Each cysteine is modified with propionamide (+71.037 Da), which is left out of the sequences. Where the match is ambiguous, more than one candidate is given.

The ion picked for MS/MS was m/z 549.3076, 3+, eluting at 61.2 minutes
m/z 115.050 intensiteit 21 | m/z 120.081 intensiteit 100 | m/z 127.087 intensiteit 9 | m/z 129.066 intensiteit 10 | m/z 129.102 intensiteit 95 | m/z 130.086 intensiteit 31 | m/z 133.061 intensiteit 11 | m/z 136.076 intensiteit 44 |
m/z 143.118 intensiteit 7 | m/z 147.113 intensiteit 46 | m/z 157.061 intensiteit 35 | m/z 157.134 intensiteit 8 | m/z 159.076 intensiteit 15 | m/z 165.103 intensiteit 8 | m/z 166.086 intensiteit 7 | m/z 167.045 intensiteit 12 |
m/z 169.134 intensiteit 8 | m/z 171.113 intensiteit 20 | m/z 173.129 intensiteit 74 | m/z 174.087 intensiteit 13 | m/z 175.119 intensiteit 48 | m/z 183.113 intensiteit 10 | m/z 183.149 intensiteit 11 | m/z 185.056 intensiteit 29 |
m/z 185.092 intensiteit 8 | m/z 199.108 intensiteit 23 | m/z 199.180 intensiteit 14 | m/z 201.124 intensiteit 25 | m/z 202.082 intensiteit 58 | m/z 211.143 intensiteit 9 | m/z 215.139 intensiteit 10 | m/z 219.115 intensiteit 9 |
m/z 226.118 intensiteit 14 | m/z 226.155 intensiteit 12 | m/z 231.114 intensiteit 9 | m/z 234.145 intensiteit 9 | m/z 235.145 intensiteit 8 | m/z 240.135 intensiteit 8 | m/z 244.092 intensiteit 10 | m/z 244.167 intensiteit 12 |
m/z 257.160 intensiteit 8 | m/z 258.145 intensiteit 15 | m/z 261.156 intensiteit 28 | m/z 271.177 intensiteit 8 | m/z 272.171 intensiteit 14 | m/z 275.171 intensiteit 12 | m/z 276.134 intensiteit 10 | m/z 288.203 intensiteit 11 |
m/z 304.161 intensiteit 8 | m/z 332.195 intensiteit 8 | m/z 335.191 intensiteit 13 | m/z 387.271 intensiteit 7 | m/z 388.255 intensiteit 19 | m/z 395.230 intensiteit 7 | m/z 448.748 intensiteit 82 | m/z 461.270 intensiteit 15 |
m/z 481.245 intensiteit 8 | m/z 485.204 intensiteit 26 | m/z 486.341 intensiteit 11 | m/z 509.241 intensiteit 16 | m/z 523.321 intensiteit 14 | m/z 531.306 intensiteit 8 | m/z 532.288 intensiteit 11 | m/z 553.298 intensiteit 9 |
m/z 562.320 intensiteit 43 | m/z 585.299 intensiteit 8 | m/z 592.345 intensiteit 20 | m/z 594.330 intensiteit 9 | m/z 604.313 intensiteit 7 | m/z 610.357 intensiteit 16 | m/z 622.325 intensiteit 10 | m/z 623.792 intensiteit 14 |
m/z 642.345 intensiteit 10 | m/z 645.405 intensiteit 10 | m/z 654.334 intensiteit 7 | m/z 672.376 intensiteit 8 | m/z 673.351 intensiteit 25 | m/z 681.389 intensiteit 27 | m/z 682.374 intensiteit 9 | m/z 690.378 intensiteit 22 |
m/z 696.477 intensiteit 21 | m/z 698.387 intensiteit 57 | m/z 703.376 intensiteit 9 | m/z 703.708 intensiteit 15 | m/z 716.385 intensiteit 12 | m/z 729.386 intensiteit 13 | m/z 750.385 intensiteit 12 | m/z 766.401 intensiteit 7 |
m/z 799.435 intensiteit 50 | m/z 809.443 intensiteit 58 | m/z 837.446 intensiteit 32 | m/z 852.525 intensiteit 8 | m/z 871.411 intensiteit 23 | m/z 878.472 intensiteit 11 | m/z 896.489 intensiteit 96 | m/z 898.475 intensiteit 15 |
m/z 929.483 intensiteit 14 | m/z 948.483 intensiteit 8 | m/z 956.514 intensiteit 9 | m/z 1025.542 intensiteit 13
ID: KPPSISAQFQTSLNK - 90%
Mods: none
Error: +10.6 ppm
Source protein: Unconventional myosin-IXb (MYO9B, Q13459)
Residues: 823-837
Labelled peaks:
120.081  immonium F
129.102  y1-H2O
130.086  y1-NH3
147.113  y1
226.155  b2
261.156  y2
332.195  b7-H2O(2+)
395.230  int. PPSI
461.270  y4
523.321  b5
553.298  int. PPSISA
562.320  y5
592.345  b6-H2O
610.357  b6
672.376  y6-H2O
673.351  y6-NH3
681.389  b7
690.378  y6
750.385  b14(2+)
809.443  b8
837.446  y7
948.483  y8-NH3
956.514  b9

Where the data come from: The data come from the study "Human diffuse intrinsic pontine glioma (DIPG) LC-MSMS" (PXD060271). The sample was taken from Homo sapiens. The digest was prepared with trypsin. Fragmentation by HCD; spectra measured on Q Exactive HF.